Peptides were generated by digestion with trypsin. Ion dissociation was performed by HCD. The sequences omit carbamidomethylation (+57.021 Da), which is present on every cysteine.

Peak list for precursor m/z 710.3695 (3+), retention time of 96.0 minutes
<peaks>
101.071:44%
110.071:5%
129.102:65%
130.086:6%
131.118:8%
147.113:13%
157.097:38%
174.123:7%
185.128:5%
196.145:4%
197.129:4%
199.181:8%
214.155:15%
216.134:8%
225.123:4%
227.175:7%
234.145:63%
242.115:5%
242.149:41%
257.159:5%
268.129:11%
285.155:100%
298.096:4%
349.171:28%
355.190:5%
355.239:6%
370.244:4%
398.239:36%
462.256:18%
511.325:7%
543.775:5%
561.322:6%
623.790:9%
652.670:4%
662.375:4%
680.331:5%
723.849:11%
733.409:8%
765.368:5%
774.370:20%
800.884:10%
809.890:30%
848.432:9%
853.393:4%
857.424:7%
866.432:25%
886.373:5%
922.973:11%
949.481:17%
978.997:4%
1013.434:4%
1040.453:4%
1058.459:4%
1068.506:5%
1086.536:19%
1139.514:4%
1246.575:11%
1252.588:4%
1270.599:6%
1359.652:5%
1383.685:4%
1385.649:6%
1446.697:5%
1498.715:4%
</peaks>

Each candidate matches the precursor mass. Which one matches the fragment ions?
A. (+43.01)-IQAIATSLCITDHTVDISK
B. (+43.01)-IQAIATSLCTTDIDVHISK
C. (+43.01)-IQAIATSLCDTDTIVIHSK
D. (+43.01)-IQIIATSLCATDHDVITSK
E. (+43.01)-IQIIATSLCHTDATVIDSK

Option E: (+43.01)-IQIIATSLCHTDATVIDSK. Series b and y, matched ions: 8 for A, 5 for B, 5 for C, 19 for D and 25 for E.

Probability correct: 0.99
Annotated peaks:
101.071 imm. Q
110.071 imm. H
129.102 a1
130.086 y1-NH3
147.113 y1
157.097 b1
185.128 int(IA)
199.181 int(II-CO)
214.155 int(QI-CO)
216.134 y2-H2O
227.175 int(II)
234.145 y2
242.149 int(QI)
257.159 a2
268.129 b2-NH3
285.155 b2
298.096 int(CH)
349.171 y3
370.244 a3
398.239 b3
462.256 y4
511.325 b4
543.775 y10(2+)
561.322 y5
623.790 y11(2+)
662.375 y6
680.331 y12(2+)
723.849 y13(2+)
733.409 y7
765.368 y14-H2O(2+)
774.370 y14(2+)
800.884 y15-H2O(2+)
809.890 y15(2+)
848.432 y8
857.424 y16-H2O(2+)
866.432 y16(2+)
922.973 y17(2+)
949.481 y9
1086.536 y10
1246.575 y11
1359.652 y12
1446.697 y13